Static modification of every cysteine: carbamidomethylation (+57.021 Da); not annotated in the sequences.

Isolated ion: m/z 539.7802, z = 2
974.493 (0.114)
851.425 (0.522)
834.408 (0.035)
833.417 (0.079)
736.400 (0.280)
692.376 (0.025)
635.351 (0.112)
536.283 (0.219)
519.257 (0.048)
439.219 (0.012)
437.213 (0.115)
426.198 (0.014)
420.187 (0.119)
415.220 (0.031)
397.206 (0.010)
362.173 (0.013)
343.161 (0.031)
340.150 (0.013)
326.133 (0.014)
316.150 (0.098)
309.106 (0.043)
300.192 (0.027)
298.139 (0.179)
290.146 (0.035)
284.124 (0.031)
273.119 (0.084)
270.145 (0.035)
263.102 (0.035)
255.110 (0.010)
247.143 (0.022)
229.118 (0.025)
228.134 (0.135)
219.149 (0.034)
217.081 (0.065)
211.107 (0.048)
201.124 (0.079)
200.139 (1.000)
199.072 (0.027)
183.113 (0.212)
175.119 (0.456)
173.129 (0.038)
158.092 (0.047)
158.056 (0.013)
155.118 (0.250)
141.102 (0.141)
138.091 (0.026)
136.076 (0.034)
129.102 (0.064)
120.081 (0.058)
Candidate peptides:
1. NIDTVVFDR, near certain
Mods: none
Formula: C47H75N13O16
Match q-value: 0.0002
Source protein: Large ribosomal subunit protein uL18 (rplR, Q73PL6)
Order not fixed by the main ion series: N1-I2
Ion assignments:
974.493 (0.114) [?]
851.425 (0.522) [y7]
834.408 (0.035) [?]
833.417 (0.079) [y7-H2O]
736.400 (0.280) [y6]
692.376 (0.025) [?]
635.351 (0.112) [y5]
536.283 (0.219) [y4]
519.257 (0.048) [y4-NH3]
439.219 (0.012) [?]
437.213 (0.115) [y3]
426.198 (0.014) [b4-H2O]
420.187 (0.119) [y3-NH3]
415.220 (0.031) [int(DTVV)]
397.206 (0.010) [?]
362.173 (0.013) [int(VFD)]
343.161 (0.031) [b3]
340.150 (0.013) [?]
326.133 (0.014) [b3-NH3]
316.150 (0.098) [int(DTV)]
309.106 (0.043) [?]
300.192 (0.027) [int(TVV)]
298.139 (0.179) [int(DTV-H2O)]
290.146 (0.035) [y2]
284.124 (0.031) [?]
273.119 (0.084) [y2-NH3]
270.145 (0.035) [?]
263.102 (0.035) [int(FD)]
255.110 (0.010) [?]
247.143 (0.022) [int(VF)]
229.118 (0.025) [int(ID)]
228.134 (0.135) [b2]
219.149 (0.034) [int(VF-CO)]
217.081 (0.065) [int(DT)]
211.107 (0.048) [b2-NH3]
201.124 (0.079) [int(TV)]
200.139 (1.000) [a2]
199.072 (0.027) [int(DT-H2O)]
183.113 (0.212) [int(TV-H2O)]
175.119 (0.456) [y1]
173.129 (0.038) [int(TV-CO)]
158.092 (0.047) [y1-NH3]
158.056 (0.013) [?]
155.118 (0.250) [?]
141.102 (0.141) [?]
138.091 (0.026) [?]
136.076 (0.034) [?]
129.102 (0.064) [?]
120.081 (0.058) [immonium F]

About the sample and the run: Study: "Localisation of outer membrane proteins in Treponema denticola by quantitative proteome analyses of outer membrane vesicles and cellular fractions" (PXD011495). The sample comes from Treponema denticola ATCC 35405. The protease used was trypsin. Which instrument? Q Exactive.